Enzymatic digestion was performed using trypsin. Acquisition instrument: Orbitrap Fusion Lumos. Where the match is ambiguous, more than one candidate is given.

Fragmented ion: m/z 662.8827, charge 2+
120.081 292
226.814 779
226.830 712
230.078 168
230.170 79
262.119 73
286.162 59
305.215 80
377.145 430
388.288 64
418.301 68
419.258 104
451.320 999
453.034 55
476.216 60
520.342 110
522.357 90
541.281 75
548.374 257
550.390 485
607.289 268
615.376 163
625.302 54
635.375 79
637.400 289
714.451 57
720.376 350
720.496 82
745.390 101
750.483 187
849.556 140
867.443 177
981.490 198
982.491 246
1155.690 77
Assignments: [(451.320, "y1 +K[TMTpro]"), (637.400, "y2 +W"), (750.483, "y3 +L"), (849.556, "y4 +V"), (230.078, "b2 +ND"), (377.145, "b3 +F"), (476.216, "b4 +V"), (120.081, "imm F"), (305.215, "tag ion")]
Candidates: {"NDFVVLWK[TMTpro]": "very strong"}
PTMs: a TMTpro tag on K8 | Molecular formula: C58[13C]7H98N12[15N]2O15 | Calculated mass: 1323.7512 Da | Error: -0.2 ppm | Intensity explained: 35% | Protein match: PilZ domain-containing protein (Bd2147, Q6ML71) | Location: 94-101